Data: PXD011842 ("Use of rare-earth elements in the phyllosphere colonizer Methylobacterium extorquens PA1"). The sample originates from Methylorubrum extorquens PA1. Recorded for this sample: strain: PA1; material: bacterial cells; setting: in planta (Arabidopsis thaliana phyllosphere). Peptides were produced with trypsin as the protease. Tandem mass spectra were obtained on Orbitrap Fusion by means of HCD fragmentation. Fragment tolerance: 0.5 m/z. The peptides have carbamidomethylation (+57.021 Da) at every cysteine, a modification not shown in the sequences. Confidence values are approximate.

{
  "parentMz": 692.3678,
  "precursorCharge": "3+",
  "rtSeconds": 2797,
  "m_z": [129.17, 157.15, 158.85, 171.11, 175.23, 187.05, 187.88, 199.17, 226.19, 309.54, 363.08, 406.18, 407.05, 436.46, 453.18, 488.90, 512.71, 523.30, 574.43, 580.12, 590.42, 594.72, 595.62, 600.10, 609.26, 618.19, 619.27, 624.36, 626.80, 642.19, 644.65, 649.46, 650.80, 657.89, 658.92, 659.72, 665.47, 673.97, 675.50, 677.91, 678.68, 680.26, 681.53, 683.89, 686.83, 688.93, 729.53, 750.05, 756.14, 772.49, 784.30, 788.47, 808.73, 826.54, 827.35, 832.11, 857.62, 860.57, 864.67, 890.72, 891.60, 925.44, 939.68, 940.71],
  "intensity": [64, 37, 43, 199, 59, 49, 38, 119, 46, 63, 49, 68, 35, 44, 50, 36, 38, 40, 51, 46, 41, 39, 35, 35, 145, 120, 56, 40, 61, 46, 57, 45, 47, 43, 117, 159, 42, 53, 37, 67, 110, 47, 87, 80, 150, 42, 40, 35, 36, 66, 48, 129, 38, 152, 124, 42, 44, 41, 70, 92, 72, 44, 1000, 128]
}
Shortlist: {"TPPKPRPPMTLAGLPDACR": "very high, 99%"}
Molecular formula: C90H151N27O25S2
Theoretical neutral mass: 2074.0816 Da
Cleavages seen: 7 of 18
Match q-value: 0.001
Organism: Methylorubrum extorquens
Measured neutral mass: 2074.082 Da
Residues the ladder does not order: K4-L11, G13-L14, P15-C18
Fragment annotation: {"a2": 171.11, "y1": 175.23, "b2": 199.17, "b11++": 609.26, "y5": 618.19, "y5 13C": 619.27, "y18+++": 658.92, "prec-H2O+++": 686.83, "b14++": 729.53, "y7": 788.47, "y15++ or b16-H2O++": 826.54, "y16++": 890.72}